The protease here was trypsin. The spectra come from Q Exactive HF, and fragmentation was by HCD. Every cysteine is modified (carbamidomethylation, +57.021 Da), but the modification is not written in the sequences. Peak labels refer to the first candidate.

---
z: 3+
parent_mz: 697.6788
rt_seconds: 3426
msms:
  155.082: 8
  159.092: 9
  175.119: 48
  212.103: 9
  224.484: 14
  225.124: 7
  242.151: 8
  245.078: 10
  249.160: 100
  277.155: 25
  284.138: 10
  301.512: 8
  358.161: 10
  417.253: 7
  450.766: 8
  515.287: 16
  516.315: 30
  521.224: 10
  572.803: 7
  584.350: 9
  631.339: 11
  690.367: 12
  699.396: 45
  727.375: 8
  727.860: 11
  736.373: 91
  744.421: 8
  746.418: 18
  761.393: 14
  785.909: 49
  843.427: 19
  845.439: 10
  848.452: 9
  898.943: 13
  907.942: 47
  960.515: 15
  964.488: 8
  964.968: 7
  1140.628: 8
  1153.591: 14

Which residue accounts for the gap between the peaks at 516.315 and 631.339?
The step is 115.024; aspartate (D) has residue mass 115.027 and matches it.

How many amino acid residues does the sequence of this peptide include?
Its length is 17 residues.

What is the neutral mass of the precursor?
Taking the proton mass 1.00728 off the m/z and then multiplying by 3 gives 2090.015 Da.

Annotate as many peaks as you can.
* 175.119 = y1 +R
* 516.315 = y4 +VLE
* 631.339 = y5 +D
* 450.766 = y7++ +IR
* 515.287 = y8++ +E
* 572.803 = y9++ +D
* 736.373 = y12++ +PTE
* 785.909 = y13++ +V
* 843.427 = y14++ +D
* 907.942 = y15++ +E
* 964.488 = y16++ +L
* 277.155 = b2 +YL
* 521.224 = b4 +ED
* 727.375 = y12-H2O++
* 727.860 = y12-NH3++
* 898.943 = y15-H2O++
* 249.160 = a2
* 245.078 = int ED
* 358.161 = int LED

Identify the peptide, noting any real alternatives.
YLEDVPTEDEIRDVLER
Est. probability: 0.99

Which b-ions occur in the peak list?
b2 and b4.

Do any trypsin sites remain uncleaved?
1 missed: after R12.